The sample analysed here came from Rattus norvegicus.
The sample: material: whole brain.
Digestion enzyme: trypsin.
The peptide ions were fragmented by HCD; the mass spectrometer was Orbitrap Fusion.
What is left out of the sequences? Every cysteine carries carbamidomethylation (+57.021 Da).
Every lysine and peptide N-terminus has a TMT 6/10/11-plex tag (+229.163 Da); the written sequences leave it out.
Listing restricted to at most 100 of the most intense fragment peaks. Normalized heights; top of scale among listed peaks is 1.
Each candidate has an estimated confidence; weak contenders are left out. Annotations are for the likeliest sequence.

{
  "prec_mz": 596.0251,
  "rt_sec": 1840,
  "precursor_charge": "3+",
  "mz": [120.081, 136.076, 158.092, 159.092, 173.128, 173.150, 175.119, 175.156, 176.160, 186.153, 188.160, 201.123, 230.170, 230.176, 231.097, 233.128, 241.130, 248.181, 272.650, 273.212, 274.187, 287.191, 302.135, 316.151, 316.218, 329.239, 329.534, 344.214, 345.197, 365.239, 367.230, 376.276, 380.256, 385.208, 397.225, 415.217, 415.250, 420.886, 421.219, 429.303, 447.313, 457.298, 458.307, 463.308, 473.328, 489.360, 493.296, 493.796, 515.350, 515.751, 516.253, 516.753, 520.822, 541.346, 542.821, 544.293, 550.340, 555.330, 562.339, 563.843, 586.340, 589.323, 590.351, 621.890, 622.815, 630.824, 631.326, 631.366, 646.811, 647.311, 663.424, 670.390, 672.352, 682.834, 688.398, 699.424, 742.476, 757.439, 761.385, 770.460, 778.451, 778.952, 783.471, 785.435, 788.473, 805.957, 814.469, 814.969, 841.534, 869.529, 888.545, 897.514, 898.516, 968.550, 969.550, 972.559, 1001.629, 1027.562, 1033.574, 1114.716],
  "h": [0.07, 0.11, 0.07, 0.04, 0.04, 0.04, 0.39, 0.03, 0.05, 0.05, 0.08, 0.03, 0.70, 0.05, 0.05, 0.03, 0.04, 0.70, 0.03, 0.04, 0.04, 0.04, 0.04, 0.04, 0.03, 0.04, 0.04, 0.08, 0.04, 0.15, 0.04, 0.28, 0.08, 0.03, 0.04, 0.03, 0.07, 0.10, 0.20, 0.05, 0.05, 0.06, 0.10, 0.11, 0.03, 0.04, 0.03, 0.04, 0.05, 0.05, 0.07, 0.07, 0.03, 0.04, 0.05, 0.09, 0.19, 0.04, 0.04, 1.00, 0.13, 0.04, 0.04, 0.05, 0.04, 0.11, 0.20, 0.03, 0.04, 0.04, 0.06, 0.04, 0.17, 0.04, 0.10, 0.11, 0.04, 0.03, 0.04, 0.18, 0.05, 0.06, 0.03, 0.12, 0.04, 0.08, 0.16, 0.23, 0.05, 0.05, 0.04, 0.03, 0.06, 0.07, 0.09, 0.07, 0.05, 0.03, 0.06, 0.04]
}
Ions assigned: 158.092 y1-NH3, 175.119 y1, 230.170 intact tag, 287.191 b1, 380.256 y4 2+, 415.250 b2, 515.350 y2-NH3, 544.293 b3, 590.351 p-NH3 3+, 621.890 y8 2+, 672.352 b4, 742.476 y4-NH3, 757.439 a5, 785.435 b5, 888.545 y5, 898.516 b6, 1001.629 y6, 1027.562 b7, 1114.716 y7
Peptide candidates: {"GQEQLLENIKR": "99%"}
Mods: only the fixed ones
Elemental formula: C72[13C]8H138N20[15N]2O23
Precursor mass error: +1.1 ppm
Cleavages seen: 8 of 10
Measured neutral mass: 1785.053 Da